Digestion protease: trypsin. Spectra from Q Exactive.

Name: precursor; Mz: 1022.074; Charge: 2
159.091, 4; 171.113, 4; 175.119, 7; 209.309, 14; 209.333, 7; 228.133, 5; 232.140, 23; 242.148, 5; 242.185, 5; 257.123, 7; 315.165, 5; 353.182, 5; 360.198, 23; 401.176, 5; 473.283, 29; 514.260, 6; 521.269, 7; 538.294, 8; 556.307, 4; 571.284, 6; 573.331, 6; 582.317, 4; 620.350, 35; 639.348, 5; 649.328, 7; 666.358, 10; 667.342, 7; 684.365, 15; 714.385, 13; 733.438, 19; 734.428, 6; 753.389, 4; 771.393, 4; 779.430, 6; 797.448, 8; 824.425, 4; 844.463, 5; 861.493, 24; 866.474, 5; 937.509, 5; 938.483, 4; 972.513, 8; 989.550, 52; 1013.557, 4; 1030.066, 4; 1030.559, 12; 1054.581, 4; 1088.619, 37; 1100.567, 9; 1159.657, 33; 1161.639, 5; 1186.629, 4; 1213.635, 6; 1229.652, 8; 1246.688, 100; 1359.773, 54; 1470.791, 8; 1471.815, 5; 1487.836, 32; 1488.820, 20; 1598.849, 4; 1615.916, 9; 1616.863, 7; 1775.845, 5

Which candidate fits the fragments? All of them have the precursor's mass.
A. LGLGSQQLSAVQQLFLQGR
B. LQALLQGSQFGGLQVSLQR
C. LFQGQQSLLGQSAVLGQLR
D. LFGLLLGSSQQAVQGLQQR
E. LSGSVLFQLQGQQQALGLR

A, which is LGLGSQQLSAVQQLFLQGR.

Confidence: confident, 99%
Assigned peaks:
m/z 1246.688: y11
m/z 1359.773: y12
m/z 989.550: y8
m/z 1088.619: y9
m/z 620.350: y5
m/z 1159.657: y10
m/z 1487.836: y13
m/z 473.283: y4
m/z 861.493: y7
m/z 232.140: y2
m/z 360.198: y3
m/z 733.438: y6
m/z 684.365: b7
m/z 666.358: b7-H2O
m/z 1470.791: y13-NH3
m/z 538.294: b6-H2O
m/z 797.448: b8
m/z 1229.652: y11-NH3
m/z 667.342: b7-NH3
m/z 175.119: y1
m/z 257.123: internal QQ
m/z 937.509: b10-H2O
m/z 242.148: internal QL
m/z 315.165: internal GLGS
m/z 401.176: internal GSQQ
m/z 228.133: internal VQ
m/z 866.474: b9-H2O
m/z 844.463: y7-NH3
m/z 1598.849: y14-NH3
m/z 1054.581: b11
m/z 556.307: b6
m/z 938.483: b10-NH3
m/z 171.113: b2
m/z 1013.557: p-NH3++